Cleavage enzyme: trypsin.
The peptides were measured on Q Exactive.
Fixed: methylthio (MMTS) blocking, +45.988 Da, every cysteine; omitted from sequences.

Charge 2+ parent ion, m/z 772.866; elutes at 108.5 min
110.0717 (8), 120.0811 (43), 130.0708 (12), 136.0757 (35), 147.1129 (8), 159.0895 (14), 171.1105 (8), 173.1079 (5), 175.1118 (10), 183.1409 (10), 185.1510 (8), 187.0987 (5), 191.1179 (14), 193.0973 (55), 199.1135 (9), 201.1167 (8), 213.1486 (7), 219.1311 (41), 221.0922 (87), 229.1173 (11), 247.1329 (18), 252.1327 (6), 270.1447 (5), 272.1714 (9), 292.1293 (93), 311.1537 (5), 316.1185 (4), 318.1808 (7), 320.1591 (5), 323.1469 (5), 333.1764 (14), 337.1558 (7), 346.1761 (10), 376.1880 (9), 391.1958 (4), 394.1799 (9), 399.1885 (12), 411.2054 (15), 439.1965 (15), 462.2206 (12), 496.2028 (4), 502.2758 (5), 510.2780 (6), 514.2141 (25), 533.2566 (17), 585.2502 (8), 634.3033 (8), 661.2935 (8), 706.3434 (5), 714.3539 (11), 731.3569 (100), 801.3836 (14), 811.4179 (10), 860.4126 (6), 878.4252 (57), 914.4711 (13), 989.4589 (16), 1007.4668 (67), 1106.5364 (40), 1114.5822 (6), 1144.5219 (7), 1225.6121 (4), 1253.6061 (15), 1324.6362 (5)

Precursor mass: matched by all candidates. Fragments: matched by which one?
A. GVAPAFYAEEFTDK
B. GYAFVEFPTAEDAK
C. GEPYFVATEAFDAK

B fits best. Matched b and y ion counts: 2 for A, 14 for B and 3 for C.

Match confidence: confident
Fragment ions: 731.3569 = y7, 292.1293 = b3, 221.0922 = b2, 1007.4668 = y9, 878.4252 = y8, 193.0973 = a2, 120.0811 = Imm-F, 1106.5364 = y10, 136.0757 = Imm-Y, 514.2141 = internal PTAED, 533.2566 = y5, 989.4589 = y9-18, 439.1965 = b4, 1253.6061 = y11, 411.2054 = a4, 333.1764 = y3, 462.2206 = y4, 399.1885 = internal PTAE, 229.1173 = internal VE, 346.1761 = internal FPT, 376.1880 = internal FVE, 147.1129 = y1, 634.3033 = y6, 585.2502 = internal PTAEDA, 318.1808 = internal AFV, 860.4126 = y8-18, 252.1327 = internal PTA-18, 270.1447 = internal PTA, 1324.6362 = y12